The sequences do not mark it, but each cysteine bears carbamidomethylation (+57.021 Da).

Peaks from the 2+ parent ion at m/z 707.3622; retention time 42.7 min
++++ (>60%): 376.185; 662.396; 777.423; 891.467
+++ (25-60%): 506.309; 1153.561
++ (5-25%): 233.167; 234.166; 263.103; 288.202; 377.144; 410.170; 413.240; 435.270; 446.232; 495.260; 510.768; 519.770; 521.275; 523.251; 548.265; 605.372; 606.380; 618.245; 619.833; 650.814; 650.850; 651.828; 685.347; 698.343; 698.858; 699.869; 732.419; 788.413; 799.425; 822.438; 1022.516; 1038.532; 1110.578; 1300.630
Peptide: LFDFNDGVAFIR
Conf.: confident, 99%
Molecular formula: C67H96N16O18; Mass error: +0.7 ppm; Share of listed intensity explained: 81%; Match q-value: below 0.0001; Precursor neutral mass: 1412.710 Da; Order taken from the database: I11-R12
Ion assignments: a(2) 233.17; internal FD 263.10; y(2) 288.20; b(3) 376.19; internal DFN 377.14; internal FDF 410.17; y(3) 435.27; y(8)^2 446.23; a(4) 495.26; y(4) 506.31; y(9)-H2O^2 510.77; y(9)^2 519.77; b(4) 523.25; y(5) 605.37; y(11)^2 650.81; y(6) 662.40; y(7) 777.42; y(8) 891.47; y(9) 1038.53; y(10) 1153.56; y(11) 1300.63

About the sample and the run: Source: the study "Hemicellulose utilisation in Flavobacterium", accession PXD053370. The material is from Flavobacterium sp. F52. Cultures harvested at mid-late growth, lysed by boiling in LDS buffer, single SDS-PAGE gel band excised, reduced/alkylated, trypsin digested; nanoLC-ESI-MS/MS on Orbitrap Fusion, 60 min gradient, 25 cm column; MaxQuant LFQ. Sample details: strain: DSM2064 (UW101); material: whole cells; medium: minimal A medium with xyloglucan. Proteolytic enzyme: trypsin. Data were collected on Orbitrap Fusion.